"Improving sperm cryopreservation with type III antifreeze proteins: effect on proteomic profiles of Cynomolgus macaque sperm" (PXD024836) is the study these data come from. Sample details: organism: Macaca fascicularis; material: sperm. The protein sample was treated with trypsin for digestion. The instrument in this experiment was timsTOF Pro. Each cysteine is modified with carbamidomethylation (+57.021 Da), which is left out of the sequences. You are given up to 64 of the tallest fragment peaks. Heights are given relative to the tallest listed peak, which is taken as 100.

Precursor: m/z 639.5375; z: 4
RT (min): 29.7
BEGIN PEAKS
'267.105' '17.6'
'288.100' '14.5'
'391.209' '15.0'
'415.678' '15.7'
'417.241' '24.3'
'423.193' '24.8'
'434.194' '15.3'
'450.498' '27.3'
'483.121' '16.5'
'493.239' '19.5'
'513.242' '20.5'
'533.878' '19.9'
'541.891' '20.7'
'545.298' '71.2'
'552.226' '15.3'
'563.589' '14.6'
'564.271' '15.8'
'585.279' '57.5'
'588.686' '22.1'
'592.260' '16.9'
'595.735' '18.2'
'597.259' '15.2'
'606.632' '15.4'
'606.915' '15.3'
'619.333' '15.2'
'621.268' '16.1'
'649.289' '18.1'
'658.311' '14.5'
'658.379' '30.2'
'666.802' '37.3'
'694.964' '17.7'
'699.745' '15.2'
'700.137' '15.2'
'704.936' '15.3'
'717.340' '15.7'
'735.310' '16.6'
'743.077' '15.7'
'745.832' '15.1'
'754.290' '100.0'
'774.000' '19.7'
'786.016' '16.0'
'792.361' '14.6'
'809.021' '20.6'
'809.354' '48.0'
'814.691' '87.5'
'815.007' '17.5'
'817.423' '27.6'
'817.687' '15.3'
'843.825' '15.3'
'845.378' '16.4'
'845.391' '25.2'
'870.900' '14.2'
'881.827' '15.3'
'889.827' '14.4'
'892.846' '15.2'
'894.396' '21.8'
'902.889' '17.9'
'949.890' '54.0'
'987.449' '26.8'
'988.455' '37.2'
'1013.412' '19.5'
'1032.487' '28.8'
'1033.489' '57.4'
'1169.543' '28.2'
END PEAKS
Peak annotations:
| m/z | ion |
|---|---|
| 417.241 | y3 |
| 545.298 | y4 |
| 658.379 | y5 |
| 1032.487 | y9 |
| 1169.543 | y10 |
| 585.279 | y10 2+ |
| 666.802 | y11 2+ |
| 717.340 | y12 2+ |
| 745.832 | y13 2+ |
| 563.589 | y15 3+ |
| 987.449 | y18 2+ |
| 814.691 | y22 3+ |
| 434.194 | b8 2+ |
| 621.268 | b6-H2O |
| 423.193 | internal HGID |
Top hit: ISDEHGIDPTGTYHGDSDLQLER (0.98)
Formula: C107H163N31O42 | Precursor error: -14.2 ppm | Intensity explained: 32% | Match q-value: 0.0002 | Measured neutral mass: 2554.121 Da | Peptide ends: one end was not made by the enzyme | Order not shown by the fragments: S2-H5, G6-D8, P9-T10, G15-D18, L21-R23